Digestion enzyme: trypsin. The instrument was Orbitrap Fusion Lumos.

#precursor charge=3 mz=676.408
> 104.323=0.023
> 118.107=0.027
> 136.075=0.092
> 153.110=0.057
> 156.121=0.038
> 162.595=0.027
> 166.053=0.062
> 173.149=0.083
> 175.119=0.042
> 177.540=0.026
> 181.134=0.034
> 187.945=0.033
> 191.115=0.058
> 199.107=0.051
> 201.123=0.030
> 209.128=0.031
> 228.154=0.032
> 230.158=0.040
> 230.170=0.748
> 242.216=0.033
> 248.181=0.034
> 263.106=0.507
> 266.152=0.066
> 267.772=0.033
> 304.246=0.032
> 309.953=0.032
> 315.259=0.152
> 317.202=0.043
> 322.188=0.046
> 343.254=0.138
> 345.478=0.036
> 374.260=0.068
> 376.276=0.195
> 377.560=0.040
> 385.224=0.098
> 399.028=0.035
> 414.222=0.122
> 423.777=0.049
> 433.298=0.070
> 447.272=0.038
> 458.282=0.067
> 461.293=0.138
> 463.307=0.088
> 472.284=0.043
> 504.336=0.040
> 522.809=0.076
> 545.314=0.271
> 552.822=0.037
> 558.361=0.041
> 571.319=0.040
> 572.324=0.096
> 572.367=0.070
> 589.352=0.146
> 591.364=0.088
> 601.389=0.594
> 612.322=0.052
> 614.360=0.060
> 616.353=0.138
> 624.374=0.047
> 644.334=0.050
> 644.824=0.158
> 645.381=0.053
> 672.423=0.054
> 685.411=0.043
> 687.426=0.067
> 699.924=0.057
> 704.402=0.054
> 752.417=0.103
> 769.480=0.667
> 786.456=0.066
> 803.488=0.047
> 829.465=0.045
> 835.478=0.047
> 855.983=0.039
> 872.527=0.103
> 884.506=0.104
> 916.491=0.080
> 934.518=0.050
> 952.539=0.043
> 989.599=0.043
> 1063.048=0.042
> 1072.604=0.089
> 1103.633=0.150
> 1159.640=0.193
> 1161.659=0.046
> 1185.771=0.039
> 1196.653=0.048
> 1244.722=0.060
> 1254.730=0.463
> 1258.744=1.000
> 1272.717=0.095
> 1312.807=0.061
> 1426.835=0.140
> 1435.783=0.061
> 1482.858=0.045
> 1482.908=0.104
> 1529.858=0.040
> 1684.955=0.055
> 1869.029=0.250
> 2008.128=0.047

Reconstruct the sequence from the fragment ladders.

The neutral mass is 2026.202 Da for the 3+ precursor at m/z 676.408.

From the C-terminus, the y series, with water plus one proton (19.018) as its origin:
y1 376.276: +357.258 = K(+229.16)
y2 504.336: +128.060 = Q
y3 601.389: +97.053 = P
y4 672.423: +71.034 = A
y5 769.480: +97.057 = P
y6 884.506: +115.026 = D
y8 1312.807: +428.301 = perhaps A + K(+229.16) (order unknown)
y10 1482.908: +170.101 = perhaps A + V, or G + L/I (order unknown)
y12 1684.955: +202.047 = perhaps D + S (order unknown)
Beyond the last y ion, up to the whole peptide (MH+): 342.25 = L/I with the terminal +229.16

Start at 1.007 (a proton) and follow the b series from the N-terminus:
b1 343.254: +342.247 = L/I with the terminal +229.16
b3 545.314: +202.060 = perhaps A + M, or C + V, or D + S (order unknown)
b4 616.353: +71.039 = A
b6 786.456: +170.103 = perhaps A + V, or G + L/I (order unknown)
b8 1258.744: +472.288 = perhaps D + K(+229.16) (order unknown)
b10 1426.835: +168.091 = perhaps A + P (order unknown)
The whole peptide (MH+ - H2O) lies 582.36 above the last b ion, matching a stretch of undetermined residues

Joining the ladders at b 616.353 and y 1312.807: 99.06 = V
Joining the ladders at b 786.456 and y 1312.807: 71.05 = A
Joining the ladders at b 786.456 and y 884.506: 357.25 = K(+229.16)

The steps fix (tmt)-L(202.060 Da)AVAK(tmt)DPAPQK(tmt), where a mass stands for residues that they leave open. L = Leu or Ile.

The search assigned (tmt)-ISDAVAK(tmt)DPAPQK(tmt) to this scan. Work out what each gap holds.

202.060: SD, 202.059 by calculation
The whole peptide comes to 2026.203 Da, against 2026.202 measured.

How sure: 99%
Annotated peaks: 230.170 is intact tag | 266.152 is internal-PAP | 315.259 is a1 | 343.254 is b1 | 376.276 is y1 | 504.336 is y2 | 545.314 is b3 | 572.367 is b7^2 | 601.389 is y3 | 616.353 is b4 | 672.423 is y4 | 769.480 is y5 | 786.456 is b6 | 884.506 is y6 | 1258.744 is b8 | 1312.807 is y8 | 1426.835 is b10 | 1482.908 is y10 | 1684.955 is y12